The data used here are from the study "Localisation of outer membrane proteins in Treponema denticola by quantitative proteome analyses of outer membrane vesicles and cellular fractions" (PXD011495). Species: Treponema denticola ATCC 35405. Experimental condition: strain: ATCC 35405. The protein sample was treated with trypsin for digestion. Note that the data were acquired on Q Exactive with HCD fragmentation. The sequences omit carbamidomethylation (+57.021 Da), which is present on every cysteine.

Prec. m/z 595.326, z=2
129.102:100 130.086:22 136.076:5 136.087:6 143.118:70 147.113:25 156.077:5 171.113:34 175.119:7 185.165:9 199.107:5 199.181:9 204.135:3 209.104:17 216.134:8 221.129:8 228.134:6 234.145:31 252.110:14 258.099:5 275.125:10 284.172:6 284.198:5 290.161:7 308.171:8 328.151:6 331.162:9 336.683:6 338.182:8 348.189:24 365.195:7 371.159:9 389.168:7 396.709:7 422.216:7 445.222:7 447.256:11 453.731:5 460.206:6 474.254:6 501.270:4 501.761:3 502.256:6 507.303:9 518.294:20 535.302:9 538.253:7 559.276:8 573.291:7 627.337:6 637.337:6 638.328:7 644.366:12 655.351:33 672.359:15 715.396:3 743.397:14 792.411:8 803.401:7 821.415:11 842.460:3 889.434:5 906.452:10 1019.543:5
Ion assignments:
ion	m/z
y1	147.113
y2	234.145
y3	348.189
y4	447.256
y5	518.294
y6	655.351
y7	792.411
y7++	396.709
y8	906.452
y8++	453.731
y9	1019.543
b2	171.113
b3	284.198
b5	535.302
b6	672.359
b6++	336.683
b7	743.397
b8	842.460
y1-H2O	129.102
y1-NH3	130.086
y2-H2O	216.134
y3-NH3	331.162
y5-NH3	501.270
y6-H2O	637.337
y6-NH3	638.328
y8-NH3	889.434
y8-NH3++	445.222
y9-NH3++	501.761
a2	143.118
a5	507.303
a6	644.366
a7	715.396
int(HA)	209.104
int(IN)	228.134
int(NH)	252.110
int(HH)	275.125
int(HAV)	308.171
int(INH)	365.195
int(NHH)	389.168
int(HAVN)	422.216
int(NHHA)	460.206
int(INHH)	502.256
Proposed sequence: AVINHHAVNSK
Match confidence: 0.99
Calculated mass: 1188.6364 Da
Intensity explained: 80%
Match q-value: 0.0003
Protein match: Phosphoribosylformylglycinamidine synthase subunit PurL (purL, Q73N76)
Location: 444-454